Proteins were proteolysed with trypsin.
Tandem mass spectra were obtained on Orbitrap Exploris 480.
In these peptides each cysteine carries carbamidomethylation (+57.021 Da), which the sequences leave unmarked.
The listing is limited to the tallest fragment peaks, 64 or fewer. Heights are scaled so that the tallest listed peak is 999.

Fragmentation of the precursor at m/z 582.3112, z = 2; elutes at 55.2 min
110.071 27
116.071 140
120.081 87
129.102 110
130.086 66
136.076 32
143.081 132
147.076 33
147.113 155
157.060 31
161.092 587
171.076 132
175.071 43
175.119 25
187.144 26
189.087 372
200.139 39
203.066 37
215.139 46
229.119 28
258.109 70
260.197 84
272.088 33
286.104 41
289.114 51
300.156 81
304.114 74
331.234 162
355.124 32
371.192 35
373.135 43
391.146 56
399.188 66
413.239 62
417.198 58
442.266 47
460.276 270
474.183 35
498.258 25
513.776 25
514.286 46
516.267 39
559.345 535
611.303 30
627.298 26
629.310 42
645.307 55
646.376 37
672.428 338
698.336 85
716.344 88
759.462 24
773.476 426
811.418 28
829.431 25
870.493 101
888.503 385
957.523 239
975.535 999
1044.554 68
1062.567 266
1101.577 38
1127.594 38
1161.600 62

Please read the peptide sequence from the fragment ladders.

The precursor appears at m/z 582.3112 with charge 2+; its neutral mass is 1162.608 Da.

For the y series, read from the C-terminus and start from water plus a proton (19.018):
y1 147.113: +128.095 = K
y2 260.197: +113.084 = L/I
y3 331.234: +71.037 = A
y4 460.276: +129.042 = E
y5 559.345: +99.069 = V
y6 672.428: +113.083 = L/I
y7 773.476: +101.048 = T
y8 888.503: +115.027 = D
y9 975.535: +87.032 = S
y10 1062.567: +87.032 = S
Remaining mass between the last y ion and MH+: 101.05 = T

b ladder (N-terminus first), start = proton (1.007):
b2 189.087: +188.080 = a gap consistent with G + M, or S + T
b4 391.146: +202.059 = a gap consistent with A + M, or D + S

The peptide assignment is TSSDTIVEALK, for which the calculated mass is 1162.608 Da. The steps do not tell L from I, so the letters chosen there are not shown by the ladders.

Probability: 99%
Labelled peaks:
y9: 975.535
a2: 161.092
y5: 559.345
y7: 773.476
y8: 888.503
b2: 189.087
y6: 672.428
y4: 460.276
y10: 1062.567
y9-H2O: 957.523
y3: 331.234
y1: 147.113
b2-H2O: 171.076
y1-H2O: 129.102
y8-H2O: 870.493
y2: 260.197
int(VEA): 300.156
int(SDT): 304.114
b3-H2O: 258.109
y10-H2O: 1044.554
y1-NH3: 130.086
int(IVEA): 413.239
int(SDTI): 417.198
b4: 391.146
y4-H2O: 442.266
int(TI): 215.139
int(SS): 175.071
b4-H2O: 373.135
int(SDT-H2O): 286.104
int(SD): 203.066
b5-H2O: 474.183
int(SS-CO): 147.076
int(SS-H2O): 157.060
int(VE): 229.119
int(TI-CO): 187.144